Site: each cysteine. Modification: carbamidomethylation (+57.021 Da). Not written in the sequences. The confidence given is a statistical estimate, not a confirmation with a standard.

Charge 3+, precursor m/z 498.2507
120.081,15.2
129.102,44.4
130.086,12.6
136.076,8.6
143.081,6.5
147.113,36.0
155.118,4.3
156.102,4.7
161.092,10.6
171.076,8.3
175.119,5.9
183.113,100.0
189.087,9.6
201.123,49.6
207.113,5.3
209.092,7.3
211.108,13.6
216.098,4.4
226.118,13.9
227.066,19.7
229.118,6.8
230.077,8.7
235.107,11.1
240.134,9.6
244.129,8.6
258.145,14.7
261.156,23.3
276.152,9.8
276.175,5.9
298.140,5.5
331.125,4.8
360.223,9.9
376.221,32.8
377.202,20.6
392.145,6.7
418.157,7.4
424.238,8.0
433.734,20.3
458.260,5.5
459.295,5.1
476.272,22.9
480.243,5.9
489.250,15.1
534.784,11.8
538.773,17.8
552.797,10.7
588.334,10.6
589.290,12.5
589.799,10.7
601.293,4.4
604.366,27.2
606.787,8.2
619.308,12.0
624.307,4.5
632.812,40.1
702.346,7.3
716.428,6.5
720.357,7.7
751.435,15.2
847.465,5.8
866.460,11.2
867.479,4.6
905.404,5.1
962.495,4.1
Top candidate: EVSTNDMKEVVNK (secure, 99%)
Formula: C61H105N17O24S | Monoisotopic mass: 1491.7239 Da | Error: +4.3 ppm | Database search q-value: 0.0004 | Source protein: Small ribosomal subunit protein eS1 (MGAL_10B057105, A0A8B6CX88) | Location: 158-170 | Taxon: Mytilus galloprovincialis | Observed mass: 1491.730 Da | Order not fixed by the main ion series: E1-V2, S3-T4
Fragment assignments: 147.113 = y1 +K; 261.156 = y2 +N; 360.223 = y3 +V; 459.295 = y4 +V; 588.334 = y5 +E; 716.428 = y6 +K; 847.465 = y7 +M; 424.238 = y7++; 962.495 = y8 +D; 538.773 = y9++ +N; 632.812 = y11++ +ST; 229.118 = b2 +EV; 905.404 = b8; 129.102 = y1-H2O; 130.086 = y1-NH3; 244.129 = y2-NH3; 211.108 = b2-H2O; 298.140 = b3-H2O; 201.123 = a2; 331.125 = int TND; 418.157 = int STND

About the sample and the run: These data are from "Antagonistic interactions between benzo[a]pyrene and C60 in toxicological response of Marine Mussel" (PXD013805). The sample analysed here came from Mytilus galloprovincialis. Digestion enzyme: trypsin. The instrument was LTQ Orbitrap Velos.